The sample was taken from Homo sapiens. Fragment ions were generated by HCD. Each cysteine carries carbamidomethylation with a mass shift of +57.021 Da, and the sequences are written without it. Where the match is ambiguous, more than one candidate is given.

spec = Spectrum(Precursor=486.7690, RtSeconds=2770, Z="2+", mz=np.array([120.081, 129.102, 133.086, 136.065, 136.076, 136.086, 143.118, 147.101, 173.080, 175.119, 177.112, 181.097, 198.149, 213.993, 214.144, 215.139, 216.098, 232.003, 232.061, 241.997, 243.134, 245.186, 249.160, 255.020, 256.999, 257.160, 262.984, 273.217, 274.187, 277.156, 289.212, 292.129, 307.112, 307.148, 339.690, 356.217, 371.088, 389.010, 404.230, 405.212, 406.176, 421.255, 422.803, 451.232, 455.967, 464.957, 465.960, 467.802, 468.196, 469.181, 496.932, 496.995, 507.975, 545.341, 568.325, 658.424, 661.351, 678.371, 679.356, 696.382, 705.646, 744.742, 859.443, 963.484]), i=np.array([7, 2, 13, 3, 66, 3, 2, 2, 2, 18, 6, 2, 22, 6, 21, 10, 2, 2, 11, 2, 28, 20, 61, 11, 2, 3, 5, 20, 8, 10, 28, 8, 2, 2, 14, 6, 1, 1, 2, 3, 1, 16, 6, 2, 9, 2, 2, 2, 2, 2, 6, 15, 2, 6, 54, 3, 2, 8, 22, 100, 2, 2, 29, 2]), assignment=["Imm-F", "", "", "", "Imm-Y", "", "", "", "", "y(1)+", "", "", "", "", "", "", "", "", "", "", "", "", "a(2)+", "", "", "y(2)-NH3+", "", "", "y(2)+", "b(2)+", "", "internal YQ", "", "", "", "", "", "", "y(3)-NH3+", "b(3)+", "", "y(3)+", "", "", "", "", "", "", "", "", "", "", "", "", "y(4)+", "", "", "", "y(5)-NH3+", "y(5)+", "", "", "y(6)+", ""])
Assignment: LYQFFVR (99%)
PTMs: none
Mass error: +0.6 ppm
Matched intensity: 55%